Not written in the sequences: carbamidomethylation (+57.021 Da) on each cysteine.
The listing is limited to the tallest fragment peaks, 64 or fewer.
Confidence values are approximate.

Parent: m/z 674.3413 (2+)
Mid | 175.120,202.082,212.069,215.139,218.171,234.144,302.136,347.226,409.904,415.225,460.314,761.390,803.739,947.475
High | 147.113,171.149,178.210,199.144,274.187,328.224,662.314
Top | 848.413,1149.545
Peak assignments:
y1+ 175.120
y2+ 274.187
y6+ 662.314
y7+ 761.390
y8+ 848.413
y9+ 947.475
y11+ 1149.545
b2+ 199.144
a2+ 171.149
internal VSD 302.136
Leading candidate: VVSDVSVADSDVR, 99%
Mods: none
Chemical formula: C55H94N16O23
Monoisotopic mass: 1346.6678 Da
Precursor mass error: +0.2 ppm
Share of listed intensity explained: 63%
Backbone bonds with an ion: 7 of 12
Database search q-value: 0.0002
Protein match: Uncharacterized protein LOC113492339 isoform X1 (LOC113492339, A0A7E5VBF2)
Residues: 2190-2202
Taxon: Trichoplusia ni

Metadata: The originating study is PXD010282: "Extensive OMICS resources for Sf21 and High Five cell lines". Species in the dataset: Spodoptera frugiperda and Trichoplusia ni. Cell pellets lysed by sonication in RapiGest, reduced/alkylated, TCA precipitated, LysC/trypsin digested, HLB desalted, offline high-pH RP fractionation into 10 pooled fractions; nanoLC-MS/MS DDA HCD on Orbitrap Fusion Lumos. The proteins were cleaved with trypsin. These are deconvoluted peaks, so an ion of higher charge, the precursor included, can appear at its 1+ m/z.